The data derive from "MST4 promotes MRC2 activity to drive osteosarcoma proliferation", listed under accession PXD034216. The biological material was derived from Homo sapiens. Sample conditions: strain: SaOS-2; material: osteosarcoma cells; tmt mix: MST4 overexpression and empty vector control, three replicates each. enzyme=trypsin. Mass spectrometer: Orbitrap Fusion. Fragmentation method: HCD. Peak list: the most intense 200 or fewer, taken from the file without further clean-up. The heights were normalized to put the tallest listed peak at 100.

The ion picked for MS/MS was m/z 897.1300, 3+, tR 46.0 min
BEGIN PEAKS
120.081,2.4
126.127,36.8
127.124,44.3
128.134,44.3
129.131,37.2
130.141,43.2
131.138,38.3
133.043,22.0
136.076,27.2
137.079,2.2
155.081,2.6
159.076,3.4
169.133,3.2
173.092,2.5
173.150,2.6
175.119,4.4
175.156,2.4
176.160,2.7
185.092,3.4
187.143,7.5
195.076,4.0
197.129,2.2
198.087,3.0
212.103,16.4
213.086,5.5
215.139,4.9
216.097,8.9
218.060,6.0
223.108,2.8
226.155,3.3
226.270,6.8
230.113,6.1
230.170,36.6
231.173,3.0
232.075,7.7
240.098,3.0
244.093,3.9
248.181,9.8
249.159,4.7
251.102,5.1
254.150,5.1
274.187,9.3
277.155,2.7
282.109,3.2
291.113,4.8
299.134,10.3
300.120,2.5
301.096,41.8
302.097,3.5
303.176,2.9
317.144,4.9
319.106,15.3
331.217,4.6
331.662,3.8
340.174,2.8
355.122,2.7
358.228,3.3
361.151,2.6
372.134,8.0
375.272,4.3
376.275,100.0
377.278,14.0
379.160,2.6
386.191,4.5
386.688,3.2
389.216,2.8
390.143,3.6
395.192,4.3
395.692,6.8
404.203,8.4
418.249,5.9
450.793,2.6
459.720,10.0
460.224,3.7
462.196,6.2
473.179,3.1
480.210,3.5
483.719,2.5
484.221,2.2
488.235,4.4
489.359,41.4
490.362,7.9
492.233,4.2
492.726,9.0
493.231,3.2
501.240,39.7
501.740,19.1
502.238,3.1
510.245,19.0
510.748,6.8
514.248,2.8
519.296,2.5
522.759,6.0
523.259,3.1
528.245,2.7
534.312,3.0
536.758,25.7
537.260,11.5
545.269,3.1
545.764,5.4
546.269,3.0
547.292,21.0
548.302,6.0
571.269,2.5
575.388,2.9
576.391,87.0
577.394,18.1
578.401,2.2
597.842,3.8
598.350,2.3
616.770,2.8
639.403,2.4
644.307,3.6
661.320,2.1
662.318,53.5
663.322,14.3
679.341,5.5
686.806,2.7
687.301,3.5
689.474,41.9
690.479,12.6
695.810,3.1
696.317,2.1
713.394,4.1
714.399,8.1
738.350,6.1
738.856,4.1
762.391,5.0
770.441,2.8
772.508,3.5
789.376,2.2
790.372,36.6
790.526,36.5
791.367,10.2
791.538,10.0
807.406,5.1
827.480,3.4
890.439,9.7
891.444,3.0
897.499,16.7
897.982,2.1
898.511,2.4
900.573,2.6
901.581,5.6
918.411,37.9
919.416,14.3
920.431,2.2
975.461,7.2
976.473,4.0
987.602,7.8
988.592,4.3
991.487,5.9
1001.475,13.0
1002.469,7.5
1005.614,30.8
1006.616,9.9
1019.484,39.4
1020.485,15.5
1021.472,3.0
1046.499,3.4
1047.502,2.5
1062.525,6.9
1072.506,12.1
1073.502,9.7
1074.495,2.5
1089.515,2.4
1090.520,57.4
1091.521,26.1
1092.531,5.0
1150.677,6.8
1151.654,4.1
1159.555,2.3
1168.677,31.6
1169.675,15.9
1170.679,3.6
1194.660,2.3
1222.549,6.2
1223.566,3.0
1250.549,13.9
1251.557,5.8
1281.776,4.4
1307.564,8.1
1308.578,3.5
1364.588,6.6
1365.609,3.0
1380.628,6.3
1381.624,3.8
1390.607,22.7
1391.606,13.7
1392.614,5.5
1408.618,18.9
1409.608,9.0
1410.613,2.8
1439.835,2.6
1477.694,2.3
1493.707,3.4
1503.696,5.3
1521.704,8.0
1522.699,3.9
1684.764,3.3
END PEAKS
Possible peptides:
  (tmt)-TSEDQQTAC(cam)GTIYSQTLSIK(tmt)	high, 99%
Modified residues: a TMT 6/10/11-plex tag on the N-terminus, carbamidomethylation on C9 and a TMT 6/10/11-plex tag on K20; Elemental formula: C108[13C]8H191N27[15N]2O41S; Intensity explained: 70%; Cleavages seen: 17 of 19; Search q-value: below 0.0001; Precursor neutral mass: 2688.368 Da; Order not fixed by the main ion series: Q6-T7, S14-Q15
Labelled peaks: y1 = 376.275, y2 = 489.359, y3 = 576.391, y4 = 689.474, y5 = 790.526, y7 = 1005.614, y8 = 1168.677, y11 = 1439.835, b1 = 331.217, b2 = 418.249, b3 = 547.292, b4 = 662.318, b5 = 790.372, b7 = 1019.484, b8 = 1090.520, b9 = 1250.549, b10 = 1307.564, b11 = 1408.618, b12 = 1521.704, b13 = 1684.764, y5-H2O = 772.508, y6-H2O = 900.573, y6-H2O 2+ = 450.793, y7-H2O = 987.602, y7-NH3 = 988.592, y8-NH3 = 1151.654, b4-H2O = 644.307, b7-H2O = 1001.475, b8-H2O = 1072.506, b11-H2O = 1390.607, b12-H2O = 1503.696, a3 = 519.296, a7 = 991.487, a8 = 1062.525, a9 = 1222.549, a11 = 1380.628, a12 = 1493.707, internal TA-H2O = 155.081, internal GT = 159.076, internal TA = 173.092, internal TI-CO = 187.143, internal TI-H2O = 197.129, internal SQ-H2O = 198.087, internal QT-H2O = 212.103, internal TI = 215.139, internal SQ = 216.097, internal C(cam)G = 218.060, internal YS-CO = 223.108, internal QT = 230.113, internal AC(cam) = 232.075, internal DQ = 244.093, internal IY-CO = 249.159, internal YS = 251.102, internal IY = 277.155, internal SQT-H2O = 299.134, internal C(cam)GT-H2O = 301.096, internal SQT = 317.144, internal C(cam)GT = 319.106, internal YSQ-H2O = 361.151, internal YSQ = 379.160, internal TAC(cam)G = 390.143, internal YSQT = 480.210, imm C(cam) = 133.043, imm Y = 136.076, tag ion = 230.170, reporter ion = 126.127, reporter ion = 127.124, reporter ion = 128.134, reporter ion = 129.131, reporter ion = 130.141, reporter ion = 131.138, imm Y iso1 = 137.079, tag ion iso1 = 231.173, internal C(cam)GT-H2O iso1 = 302.097, y1 iso1 = 377.278, y2 iso1 = 490.362, y3 iso1 = 577.394, y3 iso2 = 578.401, b4 iso1 = 663.322, y4 iso1 = 690.479, y7 iso1 = 1006.616, b7 iso1 = 1020.485, b8-H2O iso1 = 1073.502, b8 iso1 = 1091.521, b8 iso2 = 1092.531, y8 iso1 = 1169.675, y8 iso2 = 1170.679, b9 iso1 = 1251.557, b10 iso1 = 1308.578, a11 iso1 = 1381.624, b11-H2O iso1 = 1391.606, b11-H2O iso2 = 1392.614, b12 iso1 = 1522.699